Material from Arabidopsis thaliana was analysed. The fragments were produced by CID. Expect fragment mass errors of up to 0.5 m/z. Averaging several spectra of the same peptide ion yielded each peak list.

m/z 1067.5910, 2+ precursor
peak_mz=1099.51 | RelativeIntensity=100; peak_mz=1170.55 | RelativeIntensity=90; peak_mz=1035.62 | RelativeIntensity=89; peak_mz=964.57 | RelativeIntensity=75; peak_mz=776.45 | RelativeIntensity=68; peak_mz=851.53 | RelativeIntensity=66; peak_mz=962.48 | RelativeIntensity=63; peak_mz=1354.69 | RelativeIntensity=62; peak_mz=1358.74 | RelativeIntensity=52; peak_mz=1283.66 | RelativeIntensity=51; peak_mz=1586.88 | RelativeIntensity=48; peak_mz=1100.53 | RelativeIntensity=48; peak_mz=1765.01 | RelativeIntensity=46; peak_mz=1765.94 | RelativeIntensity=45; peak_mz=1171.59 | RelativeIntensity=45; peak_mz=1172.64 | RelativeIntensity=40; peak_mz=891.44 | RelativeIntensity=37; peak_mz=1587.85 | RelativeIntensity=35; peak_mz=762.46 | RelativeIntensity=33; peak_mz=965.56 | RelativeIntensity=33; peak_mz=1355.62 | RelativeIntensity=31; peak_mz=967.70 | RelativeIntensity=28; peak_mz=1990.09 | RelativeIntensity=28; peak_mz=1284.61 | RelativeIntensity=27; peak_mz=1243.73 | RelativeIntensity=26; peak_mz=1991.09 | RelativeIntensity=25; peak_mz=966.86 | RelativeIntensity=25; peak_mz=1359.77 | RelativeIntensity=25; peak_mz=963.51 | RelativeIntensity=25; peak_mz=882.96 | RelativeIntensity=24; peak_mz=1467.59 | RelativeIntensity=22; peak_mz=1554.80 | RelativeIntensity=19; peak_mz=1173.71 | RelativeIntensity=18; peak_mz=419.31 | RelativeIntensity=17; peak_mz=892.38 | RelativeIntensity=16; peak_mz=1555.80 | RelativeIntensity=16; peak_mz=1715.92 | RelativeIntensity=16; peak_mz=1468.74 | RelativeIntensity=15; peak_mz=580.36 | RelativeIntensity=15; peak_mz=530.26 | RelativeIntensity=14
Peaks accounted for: {"419.31": "y3+ +AGK[+144.1021]", "776.45": "y6+ +IDE", "891.44": "y7+ +D", "962.48": "y8+ +A", "1099.51": "y9+ +H", "1170.55": "y10+ +A", "1283.66": "y11+ +L", "1354.69": "y12+ +A", "1467.59": "y13+ +L", "1554.80": "y14+ +S", "1765.01": "y16+ +PL", "882.96": "y16++", "966.86": "y18++ +PA", "580.36": "b5+", "851.53": "b8+ +SLA", "964.57": "b9+ +L", "1035.62": "b10+ +A", "1243.73": "b12+ +HA", "1358.74": "b13+ +D", "1586.88": "b15+ +ID", "1715.92": "b16+ +E", "530.26": "y4-H2O+", "762.46": "b7-H2O+", "892.38": "y7+ M+1", "963.51": "y8+ M+1", "965.56": "b9+ M+1", "1100.53": "y9+ M+1", "1171.59": "y10+ M+1", "1284.61": "y11+ M+1", "1355.62": "y12+ M+1", "1359.77": "b13+ M+1", "1468.74": "y13+ M+1", "1555.80": "y14+ M+1", "1587.85": "b15+ M+1", "1765.94": "y16+ M+1"}
Best hit: [+144.1021]-GPAPLSLALAHADIDEAGK[+144.1021] 99%
Modified residues: an iTRAQ 4-plex tag on the N-terminus and an iTRAQ 4-plex tag on K19
Elemental formula: C89[13C]6H156N24[15N]2O29
Theoretical neutral mass: 2133.1674 Da